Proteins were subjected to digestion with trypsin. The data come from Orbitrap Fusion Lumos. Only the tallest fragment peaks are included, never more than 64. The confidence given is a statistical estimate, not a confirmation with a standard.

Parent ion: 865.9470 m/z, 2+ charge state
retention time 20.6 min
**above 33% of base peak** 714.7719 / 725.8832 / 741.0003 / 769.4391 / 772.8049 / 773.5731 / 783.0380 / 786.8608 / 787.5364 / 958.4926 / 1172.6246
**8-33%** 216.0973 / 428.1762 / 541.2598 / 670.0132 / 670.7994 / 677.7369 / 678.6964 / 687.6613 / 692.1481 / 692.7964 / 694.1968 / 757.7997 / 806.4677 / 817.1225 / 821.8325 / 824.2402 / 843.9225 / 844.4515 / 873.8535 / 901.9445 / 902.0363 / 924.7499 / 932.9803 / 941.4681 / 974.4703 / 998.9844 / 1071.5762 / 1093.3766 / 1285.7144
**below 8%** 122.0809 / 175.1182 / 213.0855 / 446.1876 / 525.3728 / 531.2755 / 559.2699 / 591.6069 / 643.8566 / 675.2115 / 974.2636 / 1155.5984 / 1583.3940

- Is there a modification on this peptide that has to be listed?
  None.

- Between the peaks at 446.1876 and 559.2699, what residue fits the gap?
  Gap of 113.0823 observed, consistent with residue mass 113.0841 for leucine or isoleucine (L/I).

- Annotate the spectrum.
  1172.6246 [y10] | 958.4926 [y8] | 844.4515 [y7] | 1071.5762 [y9] | 428.1762 [b4-H2O] | 941.4681 [y8-NH3] | 1285.7144 [y11] | 541.2598 [b5-H2O] | 974.4703 [b9] | 446.1876 [b4] | 1155.5984 [y10-NH3] | 531.2755 [a5] | 559.2699 [b5] | 175.1182 [y1] | 213.0855 [b2-H2O]

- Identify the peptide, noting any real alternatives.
  ETSQITINSPEDIKR
Posterior probability: 99%